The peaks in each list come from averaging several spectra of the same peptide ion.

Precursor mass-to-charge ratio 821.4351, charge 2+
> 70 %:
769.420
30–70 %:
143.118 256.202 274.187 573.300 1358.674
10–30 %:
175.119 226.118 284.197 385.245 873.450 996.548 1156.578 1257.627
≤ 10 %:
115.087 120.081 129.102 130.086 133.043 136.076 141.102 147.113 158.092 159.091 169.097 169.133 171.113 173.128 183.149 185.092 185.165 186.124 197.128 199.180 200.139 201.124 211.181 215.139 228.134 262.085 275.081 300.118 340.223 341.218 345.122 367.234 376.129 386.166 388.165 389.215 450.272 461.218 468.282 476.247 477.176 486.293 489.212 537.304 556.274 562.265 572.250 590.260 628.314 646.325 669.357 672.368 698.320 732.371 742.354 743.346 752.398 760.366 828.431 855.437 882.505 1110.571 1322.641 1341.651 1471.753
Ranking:
* [Carbamidomethyl]-LLTTC[Carbamidomethyl]NIPVPSDVR, secure, 99%
Modified residues: carbamidomethylation on the N-terminus and carbamidomethylation on C5
Calculated monoisotopic mass: 1640.8556 Da
Fragment assignments: 133.04 Imm-C(cam); 143.12 a1; 158.09 y1-NH3; 169.13 internal PV-CO; 171.11 b1; 175.12 y1; 185.09 internal PS; 197.13 internal PV; 200.14 internal NI-CO; 215.14 internal LT; 228.13 internal NI; 256.20 a2; 262.09 internal TC[Carbamidomethyl]; 274.19 y2; 275.08 internal C[Carbamidomethyl]N; 284.20 b2; 300.12 internal PSD; 367.23 b3-H2O; 376.13 internal TC[Carbamidomethyl]N; 385.25 b3; 388.17 internal C[Carbamidomethyl]NI; 389.22 y3; 468.28 b4-H2O; 476.25 y4; 477.18 internal TTC[Carbamidomethyl]N; 486.29 b4; 489.21 internal TC[Carbamidomethyl]NI; 556.27 y5-NH3; 573.30 y5; 628.31 b5-H2O; 646.33 b5; 672.37 y6; 732.37 a6; 742.35 b6-H2O; 743.35 b6-NH3; 752.40 y7-NH3; 760.37 b6; 769.42 y7; 855.44 b7-H2O; 873.45 b7; 882.51 y8; 996.55 y9; 1156.58 y10; 1257.63 y11; 1341.65 y12-NH3; 1358.67 y12; 1471.75 y13

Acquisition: Species: Escherichia coli. Note that fragmentation was by HCD.